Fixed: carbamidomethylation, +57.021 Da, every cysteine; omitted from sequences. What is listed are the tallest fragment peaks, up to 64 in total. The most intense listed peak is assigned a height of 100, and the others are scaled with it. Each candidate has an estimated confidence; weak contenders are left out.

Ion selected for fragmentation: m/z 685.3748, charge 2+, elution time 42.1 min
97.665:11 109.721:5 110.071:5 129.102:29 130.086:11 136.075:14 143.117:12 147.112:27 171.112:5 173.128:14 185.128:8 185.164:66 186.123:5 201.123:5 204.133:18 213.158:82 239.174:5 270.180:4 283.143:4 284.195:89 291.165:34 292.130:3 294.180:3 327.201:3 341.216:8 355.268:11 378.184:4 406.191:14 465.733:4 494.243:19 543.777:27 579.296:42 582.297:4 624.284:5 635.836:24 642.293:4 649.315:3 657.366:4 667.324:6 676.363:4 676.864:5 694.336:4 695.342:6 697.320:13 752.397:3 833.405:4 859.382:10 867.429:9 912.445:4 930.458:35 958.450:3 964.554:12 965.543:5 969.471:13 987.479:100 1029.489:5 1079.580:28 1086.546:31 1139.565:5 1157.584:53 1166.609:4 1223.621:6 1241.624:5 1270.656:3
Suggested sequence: no confident match
Observed mass: 1368.735 Da

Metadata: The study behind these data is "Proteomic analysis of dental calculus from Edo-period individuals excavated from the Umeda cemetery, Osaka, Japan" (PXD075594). The sample: organism: Homo sapiens; material: dental calculus (archaeological). The sample was digested using trypsin. Acquired on Q Exactive Plus with HCD.